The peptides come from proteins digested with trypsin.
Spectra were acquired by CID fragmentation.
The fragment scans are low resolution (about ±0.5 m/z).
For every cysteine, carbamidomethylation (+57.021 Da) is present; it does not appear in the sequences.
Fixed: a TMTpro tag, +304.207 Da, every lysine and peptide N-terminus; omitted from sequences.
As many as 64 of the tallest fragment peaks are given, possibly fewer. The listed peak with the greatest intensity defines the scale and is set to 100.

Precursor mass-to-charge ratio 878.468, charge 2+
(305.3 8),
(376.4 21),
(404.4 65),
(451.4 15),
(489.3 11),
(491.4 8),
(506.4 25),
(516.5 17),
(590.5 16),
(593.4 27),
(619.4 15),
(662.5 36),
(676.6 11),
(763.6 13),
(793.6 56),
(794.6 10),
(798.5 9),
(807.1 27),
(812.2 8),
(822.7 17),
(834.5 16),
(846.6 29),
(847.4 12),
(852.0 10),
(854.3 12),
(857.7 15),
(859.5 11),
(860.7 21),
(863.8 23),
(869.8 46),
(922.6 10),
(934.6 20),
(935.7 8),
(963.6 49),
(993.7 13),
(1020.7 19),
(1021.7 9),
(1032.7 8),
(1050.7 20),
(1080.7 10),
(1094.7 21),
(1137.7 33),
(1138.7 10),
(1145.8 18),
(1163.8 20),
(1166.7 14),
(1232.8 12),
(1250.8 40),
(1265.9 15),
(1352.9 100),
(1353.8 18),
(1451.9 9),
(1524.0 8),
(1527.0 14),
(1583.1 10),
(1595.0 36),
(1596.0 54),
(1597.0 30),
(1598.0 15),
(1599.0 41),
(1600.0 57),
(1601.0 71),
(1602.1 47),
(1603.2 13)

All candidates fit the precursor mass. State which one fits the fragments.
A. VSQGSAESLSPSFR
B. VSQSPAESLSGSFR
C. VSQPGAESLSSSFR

Answer: A

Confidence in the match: very strong
Peak labels: 1352.9 = y13, 404.4 = b1, 793.6 = y7, 963.6 = b7, 869.8 = p-H2O++, 1250.8 = b10, 1137.7 = y11, 593.4 = y5, 506.4 = y4, 376.4 = a1, 1050.7 = b8, 1163.8 = b9, 1145.8 = b9-H2O, 1353.8 = y13 isotope, 834.5 = b6, 1265.9 = y12, 619.4 = b3, 993.7 = y9, 763.6 = b5, 1232.8 = b10-H2O, 676.6 = b4, 1080.7 = y10, 922.6 = y8, 1138.7 = y11 isotope, 794.6 = y7 isotope, 305.3 = y2-NH3, 491.4 = b2, 1032.7 = b8-H2O